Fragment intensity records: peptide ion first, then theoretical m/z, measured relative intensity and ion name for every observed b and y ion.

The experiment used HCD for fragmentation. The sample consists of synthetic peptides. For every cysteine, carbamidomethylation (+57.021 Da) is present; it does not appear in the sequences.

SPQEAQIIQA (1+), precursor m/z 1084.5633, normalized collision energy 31
<pre>
185.092;67 b2
218.114;56 y2
313.151;117 b3
331.198;56 y3
442.193;461 b4
513.230;615 b5
572.340;13 y5
641.289;999 b6
754.373;569 b7
867.457;118 b8
995.516;18 b9
</pre>

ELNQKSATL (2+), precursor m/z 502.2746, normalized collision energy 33
<pre>
132.102;999 y1
233.150;803 y2
243.134;260 b2
304.187;17 y3
350.685;8 b6^2
357.177;74 b3
381.211;29 y7^2
391.219;15 y4
437.753;18 y8^2
485.235;62 b4
519.314;614 y5
647.372;170 y6
700.362;67 b6
761.415;515 y7
771.400;111 b7
872.447;55 b8
874.499;21 y8
</pre>

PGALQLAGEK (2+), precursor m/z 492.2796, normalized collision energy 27
<pre>
147.113;218 y1
155.081;393 b2
226.119;475 b3
276.155;34 y2
333.177;198 y3
339.203;203 b4
404.214;223 y4
467.261;133 b5
517.298;238 y5
580.345;77 b6
645.357;384 y6
651.382;71 b7
708.404;23 b8
758.441;316 y7
829.478;382 y8
837.446;116 b9
886.499;999 y9
</pre>

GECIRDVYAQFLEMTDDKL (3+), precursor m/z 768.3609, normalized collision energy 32
<pre>
132.102;43 y1
187.071;98 b2
260.197;410 y2
375.224;321 y3
415.695;61 b7^2
490.251;234 y4
497.227;203 b8^2
532.745;114 b9^2
591.298;538 y5
596.774;229 b10^2
616.287;87 b5
670.309;104 b11^2
722.339;586 y6
731.314;272 b6
830.383;672 b7
851.382;924 y7
964.466;655 y8
993.446;784 b8
1064.483;899 b9
1111.534;519 y9
1192.542;999 b10
</pre>